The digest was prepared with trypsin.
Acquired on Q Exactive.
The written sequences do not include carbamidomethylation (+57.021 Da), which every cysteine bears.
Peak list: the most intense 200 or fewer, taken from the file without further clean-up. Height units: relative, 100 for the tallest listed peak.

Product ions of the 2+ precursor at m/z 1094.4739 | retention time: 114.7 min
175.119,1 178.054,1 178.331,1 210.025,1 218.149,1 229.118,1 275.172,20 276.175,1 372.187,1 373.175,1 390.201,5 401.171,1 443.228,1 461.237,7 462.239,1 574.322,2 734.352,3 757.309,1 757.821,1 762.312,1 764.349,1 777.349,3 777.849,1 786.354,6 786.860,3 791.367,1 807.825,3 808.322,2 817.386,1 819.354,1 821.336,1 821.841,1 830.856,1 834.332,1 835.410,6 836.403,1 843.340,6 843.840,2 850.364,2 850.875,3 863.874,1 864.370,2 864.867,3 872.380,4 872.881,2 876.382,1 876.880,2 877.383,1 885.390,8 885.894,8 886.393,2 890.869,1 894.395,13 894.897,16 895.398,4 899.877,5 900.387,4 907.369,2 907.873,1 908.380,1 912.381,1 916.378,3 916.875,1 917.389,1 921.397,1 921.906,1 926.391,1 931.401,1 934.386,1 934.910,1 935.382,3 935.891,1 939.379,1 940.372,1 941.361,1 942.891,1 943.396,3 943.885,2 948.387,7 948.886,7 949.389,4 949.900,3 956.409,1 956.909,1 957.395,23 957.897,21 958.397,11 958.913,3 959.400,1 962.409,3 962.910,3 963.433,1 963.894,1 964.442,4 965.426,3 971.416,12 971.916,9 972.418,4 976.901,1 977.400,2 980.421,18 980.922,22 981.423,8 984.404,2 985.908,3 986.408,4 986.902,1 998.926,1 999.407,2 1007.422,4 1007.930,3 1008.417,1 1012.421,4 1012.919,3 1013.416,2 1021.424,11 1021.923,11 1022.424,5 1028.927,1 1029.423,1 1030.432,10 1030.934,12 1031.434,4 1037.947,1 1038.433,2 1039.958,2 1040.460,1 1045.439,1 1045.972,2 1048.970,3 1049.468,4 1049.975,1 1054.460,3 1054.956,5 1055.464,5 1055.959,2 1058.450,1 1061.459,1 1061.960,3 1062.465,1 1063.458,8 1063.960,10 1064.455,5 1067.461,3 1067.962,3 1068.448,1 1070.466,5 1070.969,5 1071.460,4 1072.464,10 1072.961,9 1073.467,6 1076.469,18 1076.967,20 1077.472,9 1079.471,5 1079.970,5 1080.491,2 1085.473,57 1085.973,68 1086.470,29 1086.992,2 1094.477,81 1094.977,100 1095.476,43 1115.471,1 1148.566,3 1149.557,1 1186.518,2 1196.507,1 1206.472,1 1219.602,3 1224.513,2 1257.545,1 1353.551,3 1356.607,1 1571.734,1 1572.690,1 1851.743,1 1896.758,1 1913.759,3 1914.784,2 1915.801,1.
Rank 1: no confident match
Observed mass: 2186.933 Da